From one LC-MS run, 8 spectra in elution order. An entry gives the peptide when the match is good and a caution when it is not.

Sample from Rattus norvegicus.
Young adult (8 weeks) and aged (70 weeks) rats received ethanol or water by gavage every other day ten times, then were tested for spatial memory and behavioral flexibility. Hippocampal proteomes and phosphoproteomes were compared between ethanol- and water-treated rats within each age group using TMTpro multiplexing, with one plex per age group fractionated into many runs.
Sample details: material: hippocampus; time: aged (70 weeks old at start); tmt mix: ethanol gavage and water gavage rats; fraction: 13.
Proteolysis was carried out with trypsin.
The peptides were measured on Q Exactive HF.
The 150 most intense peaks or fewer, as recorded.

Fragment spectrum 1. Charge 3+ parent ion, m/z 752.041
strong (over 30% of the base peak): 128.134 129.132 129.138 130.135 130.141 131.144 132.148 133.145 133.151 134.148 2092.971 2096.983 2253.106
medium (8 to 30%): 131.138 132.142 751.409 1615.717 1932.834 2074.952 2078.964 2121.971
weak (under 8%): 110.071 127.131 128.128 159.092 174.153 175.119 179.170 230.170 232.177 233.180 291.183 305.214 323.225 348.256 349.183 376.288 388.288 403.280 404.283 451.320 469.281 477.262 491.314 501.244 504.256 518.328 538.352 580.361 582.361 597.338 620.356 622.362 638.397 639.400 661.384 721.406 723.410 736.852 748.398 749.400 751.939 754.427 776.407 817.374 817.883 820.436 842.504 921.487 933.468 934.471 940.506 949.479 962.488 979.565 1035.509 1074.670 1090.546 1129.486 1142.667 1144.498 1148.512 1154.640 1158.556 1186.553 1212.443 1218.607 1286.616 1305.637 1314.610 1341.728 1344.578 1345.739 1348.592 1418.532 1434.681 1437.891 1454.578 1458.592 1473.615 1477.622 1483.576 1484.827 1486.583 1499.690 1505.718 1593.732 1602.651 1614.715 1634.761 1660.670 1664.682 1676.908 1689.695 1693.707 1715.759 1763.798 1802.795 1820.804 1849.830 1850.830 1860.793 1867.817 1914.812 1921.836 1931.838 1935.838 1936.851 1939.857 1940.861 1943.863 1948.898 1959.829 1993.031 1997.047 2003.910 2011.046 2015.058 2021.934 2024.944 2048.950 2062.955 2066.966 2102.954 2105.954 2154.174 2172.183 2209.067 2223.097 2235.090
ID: no reliable match

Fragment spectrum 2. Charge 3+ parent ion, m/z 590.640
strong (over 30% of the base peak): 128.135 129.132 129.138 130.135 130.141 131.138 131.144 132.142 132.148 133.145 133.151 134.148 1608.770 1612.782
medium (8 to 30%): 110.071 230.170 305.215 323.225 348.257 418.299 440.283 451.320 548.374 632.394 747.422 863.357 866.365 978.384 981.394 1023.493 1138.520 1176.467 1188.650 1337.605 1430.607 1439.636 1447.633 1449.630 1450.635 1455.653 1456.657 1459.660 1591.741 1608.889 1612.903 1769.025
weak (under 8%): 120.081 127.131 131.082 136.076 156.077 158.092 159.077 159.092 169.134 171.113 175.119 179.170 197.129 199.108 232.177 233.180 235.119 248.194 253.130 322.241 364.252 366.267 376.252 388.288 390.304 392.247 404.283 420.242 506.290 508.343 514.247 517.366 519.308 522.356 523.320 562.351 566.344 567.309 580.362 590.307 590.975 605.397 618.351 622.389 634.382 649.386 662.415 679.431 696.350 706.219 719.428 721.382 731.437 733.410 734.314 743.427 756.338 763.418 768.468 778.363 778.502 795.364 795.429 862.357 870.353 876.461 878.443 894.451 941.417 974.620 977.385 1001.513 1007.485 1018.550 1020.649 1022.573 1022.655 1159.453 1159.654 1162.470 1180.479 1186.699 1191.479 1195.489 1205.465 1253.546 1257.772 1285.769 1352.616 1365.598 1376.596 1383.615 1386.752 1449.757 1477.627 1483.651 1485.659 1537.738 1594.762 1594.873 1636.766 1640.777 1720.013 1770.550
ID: [TMTpro]-IVDDEEYEK[TMTpro] + a sodium ion in place of a proton (+21.982 Da) (site open)
Confidence: 0.40
Assigned peaks:
y1 451.320
y2 580.362
y3 743.427
y4 894.451
y5 1023.493
y6 1138.520
y7 1253.546
y8 1352.616
b1 418.299
b2 517.366
b3 632.394
b4 747.422
b5 876.461
y2-H2O 562.351
a1 390.304
a4 719.428
imm(Y) 136.076
intact tag 305.215
tag reporter 127.131
tag reporter 128.135
tag reporter 129.132
tag reporter 129.138
tag reporter 130.135
tag reporter 130.141
tag reporter 131.138
tag reporter 131.144
tag reporter 132.142
tag reporter 132.148
tag reporter 133.145
tag reporter 133.151
tag reporter 134.148

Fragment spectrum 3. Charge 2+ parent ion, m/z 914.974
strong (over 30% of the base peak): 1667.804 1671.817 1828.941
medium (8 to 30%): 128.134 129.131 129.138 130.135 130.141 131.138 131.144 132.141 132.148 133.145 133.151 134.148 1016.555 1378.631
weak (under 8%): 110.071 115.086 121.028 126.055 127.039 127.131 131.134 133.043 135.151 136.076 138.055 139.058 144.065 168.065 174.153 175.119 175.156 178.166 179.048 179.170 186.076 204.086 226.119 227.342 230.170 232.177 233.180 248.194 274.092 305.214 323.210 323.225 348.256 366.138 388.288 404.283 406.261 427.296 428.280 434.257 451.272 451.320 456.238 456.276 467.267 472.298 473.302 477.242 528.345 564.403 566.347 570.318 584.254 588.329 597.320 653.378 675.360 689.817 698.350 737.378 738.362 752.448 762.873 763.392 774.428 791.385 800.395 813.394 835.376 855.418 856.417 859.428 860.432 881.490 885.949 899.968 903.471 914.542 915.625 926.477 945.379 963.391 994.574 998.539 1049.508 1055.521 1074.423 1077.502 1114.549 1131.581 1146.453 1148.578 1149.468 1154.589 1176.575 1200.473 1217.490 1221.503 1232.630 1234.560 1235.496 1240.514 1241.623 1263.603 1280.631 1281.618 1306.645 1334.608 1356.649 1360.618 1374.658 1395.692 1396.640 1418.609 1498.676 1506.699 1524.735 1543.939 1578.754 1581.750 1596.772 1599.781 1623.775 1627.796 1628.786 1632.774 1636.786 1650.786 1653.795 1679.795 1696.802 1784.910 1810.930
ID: [TMTpro]-EYTDLEVSDK[TMTpro], carrying a sodium ion in place of a proton (+21.982 Da) at an undetermined site
Confidence: 0.40
Assigned peaks:
y1 451.320
y2 588.329
y3 675.360
y4 774.428
y5 903.471
y6 1016.555
y7 1131.581
y8 1232.630
y9 1395.692
y9^2+ 698.350
b1 434.257
b2 597.320
b4 813.394
b5 926.477
b6 1055.521
b7 1154.589
b8 1241.623
b9 1378.631
y2-H2O 570.318
y6-H2O 998.539
y7-NH3 1114.549
b9-H2O 1360.618
a1 406.261
precursor 1828.941
imm(Y) 136.076
intact tag 305.214
tag reporter 127.131
tag reporter 128.134
tag reporter 129.131
tag reporter 129.138
tag reporter 130.135
tag reporter 130.141
tag reporter 131.134
tag reporter 131.138
tag reporter 131.144
tag reporter 132.141
tag reporter 132.148
tag reporter 133.145
tag reporter 133.151
tag reporter 134.148
tag reporter 135.151

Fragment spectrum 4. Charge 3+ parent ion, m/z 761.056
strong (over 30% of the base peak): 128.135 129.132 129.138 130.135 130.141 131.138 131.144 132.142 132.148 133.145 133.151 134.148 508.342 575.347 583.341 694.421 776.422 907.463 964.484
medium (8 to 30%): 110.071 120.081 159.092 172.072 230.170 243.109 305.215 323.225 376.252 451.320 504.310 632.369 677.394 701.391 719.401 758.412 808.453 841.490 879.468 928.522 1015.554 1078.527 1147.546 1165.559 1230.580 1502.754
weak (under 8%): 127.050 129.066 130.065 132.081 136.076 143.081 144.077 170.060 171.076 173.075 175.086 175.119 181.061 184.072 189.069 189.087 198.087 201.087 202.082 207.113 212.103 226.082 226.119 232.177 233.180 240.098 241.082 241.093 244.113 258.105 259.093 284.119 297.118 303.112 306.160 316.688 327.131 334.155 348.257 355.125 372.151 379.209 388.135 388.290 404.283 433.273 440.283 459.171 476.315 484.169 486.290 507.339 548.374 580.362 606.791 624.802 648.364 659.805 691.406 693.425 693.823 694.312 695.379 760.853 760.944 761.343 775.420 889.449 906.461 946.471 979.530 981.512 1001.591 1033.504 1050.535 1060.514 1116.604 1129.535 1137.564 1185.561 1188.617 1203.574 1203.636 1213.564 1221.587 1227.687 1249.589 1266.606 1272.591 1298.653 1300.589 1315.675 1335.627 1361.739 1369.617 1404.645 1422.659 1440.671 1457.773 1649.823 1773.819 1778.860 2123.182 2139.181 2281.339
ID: [TMTpro]-AGAAGSGMGNSTSSFWGK[TMTpro]
Confidence: 0.99
Assigned peaks:
y1 451.320
y2 508.342
y3 694.421
y4 841.490
y5 928.522
y6 1015.554
y7 1116.604
y8 1203.636
b1 376.252
b2 433.273
b3 504.310
b4 575.347
b5 632.369
b6 719.401
b7 776.422
b8 907.463
b9 964.484
b10 1078.527
b11 1165.559
b12 1266.606
b14 1440.671
b16 1773.819
y3-NH3 677.394
b6-H2O 701.391
b7-H2O 758.412
b8-H2O 889.449
b9-H2O 946.471
b10-H2O 1060.514
b11-H2O 1147.546
b12-NH3 1249.589
b13-H2O 1335.627
b14-H2O 1422.659
a1 348.257
a3 476.315
a6 691.406
a8 879.468
a10 1050.535
a11 1137.564
GA internal 129.066
AA internal 143.081
GN-CO internal 144.077
ST-H2O internal 171.076
GN internal 172.072
NS-H2O internal 184.072
GM internal 189.069
ST internal 189.087
NS internal 202.082
MGN internal 303.112
FW-CO internal 306.160
FW internal 334.155
imm(F) 120.081
imm(W) 159.092
intact tag 305.215
tag reporter 128.135
tag reporter 129.132
tag reporter 129.138
tag reporter 130.135
tag reporter 130.141
tag reporter 131.138
tag reporter 131.144
tag reporter 132.142
tag reporter 132.148
tag reporter 133.145
tag reporter 133.151
tag reporter 134.148
GN internal 13C 173.075

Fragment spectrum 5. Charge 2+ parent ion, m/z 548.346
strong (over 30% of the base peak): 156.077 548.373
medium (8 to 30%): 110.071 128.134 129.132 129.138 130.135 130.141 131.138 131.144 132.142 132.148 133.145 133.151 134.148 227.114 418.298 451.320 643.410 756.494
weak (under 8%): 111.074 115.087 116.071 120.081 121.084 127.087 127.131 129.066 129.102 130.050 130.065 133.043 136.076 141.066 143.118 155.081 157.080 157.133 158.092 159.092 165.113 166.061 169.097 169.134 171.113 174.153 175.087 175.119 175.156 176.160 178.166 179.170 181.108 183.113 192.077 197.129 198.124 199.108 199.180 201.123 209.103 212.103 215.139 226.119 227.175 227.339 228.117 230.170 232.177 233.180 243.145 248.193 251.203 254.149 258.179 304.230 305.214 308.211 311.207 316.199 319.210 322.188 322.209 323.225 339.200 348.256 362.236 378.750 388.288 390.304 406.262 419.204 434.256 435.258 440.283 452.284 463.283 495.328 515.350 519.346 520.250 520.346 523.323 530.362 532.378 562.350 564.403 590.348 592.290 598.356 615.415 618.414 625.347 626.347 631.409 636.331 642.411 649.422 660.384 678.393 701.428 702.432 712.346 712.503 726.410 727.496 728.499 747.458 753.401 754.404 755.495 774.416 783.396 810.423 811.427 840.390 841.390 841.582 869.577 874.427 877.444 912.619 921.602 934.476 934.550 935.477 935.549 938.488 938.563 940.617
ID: [TMTpro]-LPQILAH
Confidence: 0.98
Assigned peaks:
y1 156.077
y2 227.114
y6 678.393
b1 418.298
b2 515.350
b3 643.410
b4 756.494
b5 869.577
b6 940.617
y2-H2O 209.103
y3-H2O 322.188
a1 390.304
a3 615.415
a4 728.499
a5 841.582
a6 912.619
PQ-CO internal 198.124
IL-CO internal 199.180
PQ internal 226.119
IL internal 227.175
PQI internal 339.200
PQIL internal 452.284
PQILA internal 523.323
imm(H) 110.071
intact tag 305.214
tag reporter 127.131
tag reporter 128.134
tag reporter 129.132
tag reporter 129.138
tag reporter 130.135
tag reporter 130.141
tag reporter 131.138
tag reporter 131.144
tag reporter 132.142
tag reporter 132.148
tag reporter 133.145
tag reporter 133.151
tag reporter 134.148
imm(H) 13C 111.074
y1 13C 157.080
y2 13C 228.117

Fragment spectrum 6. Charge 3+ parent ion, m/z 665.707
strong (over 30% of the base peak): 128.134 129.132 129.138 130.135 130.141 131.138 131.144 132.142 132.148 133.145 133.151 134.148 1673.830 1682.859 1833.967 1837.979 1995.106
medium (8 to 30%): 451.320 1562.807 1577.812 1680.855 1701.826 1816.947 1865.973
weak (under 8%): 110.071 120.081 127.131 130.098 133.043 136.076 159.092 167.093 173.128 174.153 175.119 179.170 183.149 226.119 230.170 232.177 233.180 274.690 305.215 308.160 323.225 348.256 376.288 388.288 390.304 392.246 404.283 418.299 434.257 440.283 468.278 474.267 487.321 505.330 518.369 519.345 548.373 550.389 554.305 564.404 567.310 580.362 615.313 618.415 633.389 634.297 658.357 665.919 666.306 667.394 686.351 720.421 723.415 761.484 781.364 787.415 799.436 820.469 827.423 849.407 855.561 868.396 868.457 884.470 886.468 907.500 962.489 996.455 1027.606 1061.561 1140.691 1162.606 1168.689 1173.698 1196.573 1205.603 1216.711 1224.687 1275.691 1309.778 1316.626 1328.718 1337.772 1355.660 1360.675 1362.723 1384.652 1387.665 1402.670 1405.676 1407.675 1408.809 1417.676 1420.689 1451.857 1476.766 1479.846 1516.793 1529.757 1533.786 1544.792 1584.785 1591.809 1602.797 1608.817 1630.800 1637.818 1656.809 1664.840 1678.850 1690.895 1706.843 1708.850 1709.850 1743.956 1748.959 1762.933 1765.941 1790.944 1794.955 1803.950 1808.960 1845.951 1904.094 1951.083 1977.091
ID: no peptide assigned

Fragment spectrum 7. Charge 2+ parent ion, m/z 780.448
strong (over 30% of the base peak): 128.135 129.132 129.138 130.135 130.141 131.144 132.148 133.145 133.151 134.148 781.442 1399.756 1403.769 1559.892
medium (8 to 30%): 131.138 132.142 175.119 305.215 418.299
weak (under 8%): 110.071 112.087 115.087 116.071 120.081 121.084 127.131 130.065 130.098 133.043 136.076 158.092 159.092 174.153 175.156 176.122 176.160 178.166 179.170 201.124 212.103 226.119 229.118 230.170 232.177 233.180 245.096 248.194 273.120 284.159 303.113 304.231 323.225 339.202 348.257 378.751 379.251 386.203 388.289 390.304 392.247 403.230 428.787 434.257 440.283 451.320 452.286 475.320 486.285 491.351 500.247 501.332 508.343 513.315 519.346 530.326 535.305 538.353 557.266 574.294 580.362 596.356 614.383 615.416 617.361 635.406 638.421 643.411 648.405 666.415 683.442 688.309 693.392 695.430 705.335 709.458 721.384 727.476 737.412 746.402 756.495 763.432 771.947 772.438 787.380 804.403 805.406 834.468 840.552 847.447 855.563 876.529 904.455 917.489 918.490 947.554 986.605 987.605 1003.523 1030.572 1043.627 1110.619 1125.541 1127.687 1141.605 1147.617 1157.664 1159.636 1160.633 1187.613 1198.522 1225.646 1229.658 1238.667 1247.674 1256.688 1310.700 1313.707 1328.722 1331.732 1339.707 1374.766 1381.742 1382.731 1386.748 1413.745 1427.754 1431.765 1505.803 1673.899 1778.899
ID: [TMTpro]-PQLIVMGNLDR
Confidence: 0.90
Assigned peaks:
y1 175.119
y3 403.230
y5 574.294
y6 705.335
y7 804.403
y8 917.489
y9 1030.572
b2 530.326
b3 643.411
b4 756.495
b5 855.563
b6 986.605
b7 1043.627
b8 1157.664
y1-NH3 158.092
y2-NH3 273.120
y3-NH3 386.203
y4-NH3 500.247
y5-NH3 557.266
y6-NH3 688.309
y7-NH3 787.380
y10-NH3 1141.605
a3 615.416
precursor 1559.892
imm(R-NH3) 112.087
intact tag 305.215
tag reporter 127.131
tag reporter 128.135
tag reporter 129.132
tag reporter 129.138
tag reporter 130.135
tag reporter 130.141
tag reporter 131.138
tag reporter 131.144
tag reporter 132.142
tag reporter 132.148
tag reporter 133.145
tag reporter 133.151
tag reporter 134.148
y1 13C 176.122

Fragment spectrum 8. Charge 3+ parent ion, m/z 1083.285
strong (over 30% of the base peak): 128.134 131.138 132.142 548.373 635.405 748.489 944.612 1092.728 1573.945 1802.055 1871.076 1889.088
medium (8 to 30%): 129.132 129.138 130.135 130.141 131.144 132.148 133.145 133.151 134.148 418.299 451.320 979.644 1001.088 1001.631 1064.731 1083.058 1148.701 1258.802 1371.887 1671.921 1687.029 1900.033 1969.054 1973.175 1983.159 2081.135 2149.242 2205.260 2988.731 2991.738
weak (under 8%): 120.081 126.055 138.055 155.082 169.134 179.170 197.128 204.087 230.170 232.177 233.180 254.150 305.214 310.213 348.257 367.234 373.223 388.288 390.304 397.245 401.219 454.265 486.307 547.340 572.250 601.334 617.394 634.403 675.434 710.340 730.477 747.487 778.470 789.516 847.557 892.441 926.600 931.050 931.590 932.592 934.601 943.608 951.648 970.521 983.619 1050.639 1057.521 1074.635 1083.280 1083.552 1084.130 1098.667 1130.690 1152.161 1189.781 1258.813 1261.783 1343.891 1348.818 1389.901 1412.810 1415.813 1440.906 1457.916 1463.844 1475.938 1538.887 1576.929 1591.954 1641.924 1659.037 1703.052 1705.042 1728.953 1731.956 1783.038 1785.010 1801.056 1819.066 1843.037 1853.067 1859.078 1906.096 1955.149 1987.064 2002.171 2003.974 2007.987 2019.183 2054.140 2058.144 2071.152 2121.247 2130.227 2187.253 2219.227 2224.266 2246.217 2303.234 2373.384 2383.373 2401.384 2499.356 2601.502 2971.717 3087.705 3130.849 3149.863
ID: [TMTpro]-IEK[TMTpro]LPS[Phospho]ISDLDSIFGPVLSPK[TMTpro]
Confidence: 0.90
Could also be: [TMTpro]-IEK[TMTpro]LPSIS[Phospho]DLDSIFGPVLSPK[TMTpro] (prob. 0.05)
Assigned peaks, taking the likeliest candidate:
y1 451.320
y2 548.373
y3 635.405
y4 748.489
y5 847.557
y6 944.612
y7 1001.631
y8 1148.701
y9 1261.783
y10 1348.818
y11 1463.844
y12 1576.929
b1 418.299
b2 547.340
b3 979.644
b4 1092.728
b5 1189.781
b9 1671.921
b10 1785.010
b11 1900.033
b12 1987.064
y3-H2O 617.394
y4-H2O 730.477
y6-H2O 926.600
y7-H2O 983.619
y8-H2O 1130.690
y17-H3PO4 2058.144
b6-H3PO4 1258.802
b7-H3PO4 1371.887
b8-H2O 1538.887
b9-H3PO4 1573.945
b10-H3PO4 1687.029
b11-H3PO4 1802.055
b12-H3PO4 1889.088
b12-H2O 1969.054
b13-H3PO4 2002.171
b14-H3PO4 2149.242
b16-H3PO4^2+ 1152.161
a1 390.304
a3 951.648
a4 1064.731
precursor^3+ 1083.280
GP internal 155.082
PV-CO internal 169.134
PV internal 197.128
GPV internal 254.150
PVL internal 310.213
GPVL internal 367.234
PVLS internal 397.245
FGPV internal 401.219
EK[TMTpro]L internal 675.434
imm(F) 120.081
intact tag 305.214
tag reporter 128.134
tag reporter 129.132
tag reporter 129.138
tag reporter 130.135
tag reporter 130.141
tag reporter 131.138
tag reporter 131.144
tag reporter 132.142
tag reporter 132.148
tag reporter 133.145
tag reporter 133.151
tag reporter 134.148